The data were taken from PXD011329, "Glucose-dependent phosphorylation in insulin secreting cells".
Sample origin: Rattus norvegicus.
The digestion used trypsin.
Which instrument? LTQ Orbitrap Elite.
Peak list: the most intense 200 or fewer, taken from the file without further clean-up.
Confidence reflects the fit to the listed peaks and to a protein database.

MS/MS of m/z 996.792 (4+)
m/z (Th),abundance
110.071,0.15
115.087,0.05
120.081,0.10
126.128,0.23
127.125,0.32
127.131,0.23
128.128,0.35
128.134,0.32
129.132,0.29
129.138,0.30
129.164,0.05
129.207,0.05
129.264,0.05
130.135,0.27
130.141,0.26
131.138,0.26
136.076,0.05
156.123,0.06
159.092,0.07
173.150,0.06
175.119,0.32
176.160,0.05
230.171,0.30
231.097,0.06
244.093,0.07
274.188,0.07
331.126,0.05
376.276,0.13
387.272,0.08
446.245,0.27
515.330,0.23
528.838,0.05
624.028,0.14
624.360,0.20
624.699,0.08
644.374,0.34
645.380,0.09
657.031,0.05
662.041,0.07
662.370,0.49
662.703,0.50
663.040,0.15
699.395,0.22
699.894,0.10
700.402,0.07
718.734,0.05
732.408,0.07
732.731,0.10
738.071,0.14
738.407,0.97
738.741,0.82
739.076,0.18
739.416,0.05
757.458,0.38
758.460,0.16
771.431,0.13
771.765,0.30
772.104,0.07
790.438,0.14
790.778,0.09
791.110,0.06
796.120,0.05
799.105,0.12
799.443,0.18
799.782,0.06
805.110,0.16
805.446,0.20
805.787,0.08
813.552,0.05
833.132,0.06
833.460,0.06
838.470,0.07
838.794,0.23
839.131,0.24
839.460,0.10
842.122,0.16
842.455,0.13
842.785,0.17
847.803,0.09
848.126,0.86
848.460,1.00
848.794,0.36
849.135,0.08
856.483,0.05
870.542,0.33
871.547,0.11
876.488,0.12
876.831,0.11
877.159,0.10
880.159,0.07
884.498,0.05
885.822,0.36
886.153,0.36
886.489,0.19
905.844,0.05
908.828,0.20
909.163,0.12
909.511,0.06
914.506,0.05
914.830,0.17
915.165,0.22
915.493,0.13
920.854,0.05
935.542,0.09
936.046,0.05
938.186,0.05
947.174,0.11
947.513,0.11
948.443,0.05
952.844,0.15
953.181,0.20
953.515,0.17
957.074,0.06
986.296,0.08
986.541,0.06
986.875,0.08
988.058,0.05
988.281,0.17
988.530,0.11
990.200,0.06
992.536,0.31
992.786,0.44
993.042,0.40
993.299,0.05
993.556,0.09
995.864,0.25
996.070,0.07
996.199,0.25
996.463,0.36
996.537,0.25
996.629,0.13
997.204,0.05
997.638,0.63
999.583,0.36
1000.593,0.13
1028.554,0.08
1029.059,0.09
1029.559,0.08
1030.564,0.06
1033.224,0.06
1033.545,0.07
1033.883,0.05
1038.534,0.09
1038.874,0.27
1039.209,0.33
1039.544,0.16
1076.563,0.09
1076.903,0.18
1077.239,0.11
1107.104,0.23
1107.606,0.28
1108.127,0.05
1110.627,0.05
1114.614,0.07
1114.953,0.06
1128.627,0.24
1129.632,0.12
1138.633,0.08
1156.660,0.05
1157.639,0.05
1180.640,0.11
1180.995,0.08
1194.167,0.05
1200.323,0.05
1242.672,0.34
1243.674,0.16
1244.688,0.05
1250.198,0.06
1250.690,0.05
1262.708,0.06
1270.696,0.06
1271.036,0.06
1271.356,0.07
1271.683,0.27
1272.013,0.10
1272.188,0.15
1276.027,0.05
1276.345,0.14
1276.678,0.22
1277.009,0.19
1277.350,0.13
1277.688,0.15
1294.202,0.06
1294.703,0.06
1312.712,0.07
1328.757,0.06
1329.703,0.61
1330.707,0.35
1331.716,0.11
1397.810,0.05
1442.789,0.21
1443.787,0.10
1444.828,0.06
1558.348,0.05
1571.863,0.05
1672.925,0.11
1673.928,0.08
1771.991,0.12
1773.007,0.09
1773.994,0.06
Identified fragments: tag reporter (126.128), tag reporter (127.125), tag reporter (127.131), tag reporter (128.128), tag reporter (128.134), tag reporter (129.132), tag reporter (129.138), tag reporter (130.135), tag reporter (130.141), tag reporter (131.138), y1 (175.119), intact tag (230.171), int. TE (231.097), int. NE (244.093), y2 (274.188), int. SNE (331.126), y3 (387.272), b2 (446.245), y4 (515.330), b5++ (528.838), b10+++ (624.028), b10+++ isotope (624.360), b10+++ 2nd isotope (624.699), y5 (644.374), y5 isotope (645.380), b11+++ (662.370), b11+++ isotope (662.703), b11+++ 2nd isotope (663.040), b8++ (699.395), b8++ isotope (699.894), b8++ 2nd isotope (700.402), b13+++ (738.407), b13+++ isotope (738.741), b13+++ 2nd isotope (739.076), b13+++ 3rd isotope (739.416), y6 (757.458), y6 isotope (758.460), b14+++ (771.431), b14+++ isotope (771.765), b14+++ 2nd isotope (772.104), b15+++ (805.110), b15+++ isotope (805.446), b15+++ 2nd isotope (805.787), b16+++ (848.126), b16+++ isotope (848.460), b16+++ 2nd isotope (848.794), b16+++ 3rd isotope (849.135), y7 (870.542), y7 isotope (871.547), b17+++ (885.822), b17+++ isotope (886.153), b17+++ 2nd isotope (886.489), b18+++ (914.830), b18+++ isotope (915.165), b18+++ 2nd isotope (915.493), b10++ (935.542), b10++ isotope (936.046), b19+++ (952.844), b19+++ isotope (953.181), b19+++ 2nd isotope (953.515), precursor-NH3++++ (992.536), precursor-NH3++++ isotope (992.786), precursor-NH3++++ 2nd isotope (993.042), precursor-NH3++++ 3rd isotope (993.299), y8 (999.583), y8 isotope (1000.593), b21+++ (1038.874), b21+++ isotope (1039.209), b21+++ 2nd isotope (1039.544), b22+++ (1076.563), b22+++ isotope (1076.903), b22+++ 2nd isotope (1077.239), b13++ (1107.104), b13++ isotope (1107.606), y9-H2O (1110.627), y9 (1128.627), y9 isotope (1129.632), y10 (1242.672), y10 isotope (1243.674), y10 2nd isotope (1244.688), b16++ (1271.683), b16++ isotope (1272.188), y11 (1329.703), y11 isotope (1330.707), y11 2nd isotope (1331.716), y12 (1442.789), y12 isotope (1443.787)
Possible sequences: {"[TMT6plex]-TDK[TMT6plex]PRPEDK[TMT6plex]DDLDVTELSNEELLEQLVR": "99%"}
Elemental formula: C163[13C]12H290N41[15N]3O60
Calculated monoisotopic mass: 3983.1308 Da
Matched intensity: 66%
Backbone bonds with an ion: 20 of 27
Measured neutral mass: 3983.139 Da
Order not shown by the fragments: T1-D2, K3-R5, P6-D8, K9-D10, L12-D13